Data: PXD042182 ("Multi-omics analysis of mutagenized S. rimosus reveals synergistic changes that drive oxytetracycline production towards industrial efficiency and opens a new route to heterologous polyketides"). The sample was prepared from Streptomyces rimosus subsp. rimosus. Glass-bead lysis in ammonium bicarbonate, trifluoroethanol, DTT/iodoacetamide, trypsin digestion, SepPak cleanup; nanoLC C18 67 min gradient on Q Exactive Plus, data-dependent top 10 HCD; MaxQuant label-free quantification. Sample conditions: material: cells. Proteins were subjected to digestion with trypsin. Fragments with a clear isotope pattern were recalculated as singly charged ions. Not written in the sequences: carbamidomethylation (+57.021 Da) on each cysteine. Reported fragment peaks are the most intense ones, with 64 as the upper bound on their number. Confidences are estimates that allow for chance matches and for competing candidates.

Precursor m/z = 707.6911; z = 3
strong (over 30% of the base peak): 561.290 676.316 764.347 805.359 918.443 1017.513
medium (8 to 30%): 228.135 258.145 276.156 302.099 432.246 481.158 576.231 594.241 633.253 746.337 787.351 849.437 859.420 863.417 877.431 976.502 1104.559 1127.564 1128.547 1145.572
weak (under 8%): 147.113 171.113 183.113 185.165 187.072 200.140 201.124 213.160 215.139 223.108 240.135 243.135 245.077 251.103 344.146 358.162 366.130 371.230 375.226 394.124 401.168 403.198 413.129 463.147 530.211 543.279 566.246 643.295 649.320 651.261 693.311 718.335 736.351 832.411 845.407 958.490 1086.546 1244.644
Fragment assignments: 147.113 = y1, 276.156 = y2, 375.226 = y3, 432.246 = y4, 561.290 = y5, 676.316 = y6, 805.359 = y7, 918.443 = y8, 1017.513 = y9, 1145.572 = y10, 1244.644 = y11, 171.113 = b2, 371.230 = b4, 649.320 = b6, 764.347 = b7, 877.431 = b8, 976.502 = b9, 1104.559 = b10, 258.145 = y2-H2O, 543.279 = y5-H2O, 787.351 = y7-H2O, 1127.564 = y10-H2O, 1128.547 = y10-NH3, 746.337 = b7-H2O, 859.420 = b8-H2O, 958.490 = b9-H2O, 1086.546 = b10-H2O, 736.351 = a7, 849.437 = a8, 183.113 = internal-IS-H2O, 185.165 = internal-IV-CO, 187.072 = internal-EG, 200.140 = internal-VQ-CO, 201.124 = internal-IS, 213.160 = internal-IV, 215.139 = internal-LE-CO, 223.108 = internal-SY-CO, 228.135 = internal-VQ, 243.135 = internal-LE, 245.077 = internal-ED, 251.103 = internal-SY, 302.099 = internal-DEG, 344.146 = internal-DDI, 358.162 = internal-LED, 366.130 = internal-SYD, 394.124 = internal-YDD, 401.168 = internal-DEGV, 481.158 = internal-SYDD
Best candidate: LGISYDDIVQVLEDEGVEK
Probability correct: 99%
Modifications: none
Elemental formula: C93H149N21O35
Backbone bonds with an ion: 15 of 18
Measured neutral mass: 2120.051 Da
Residues the ladder does not order: L1-G2, I3-S4, Y5-D6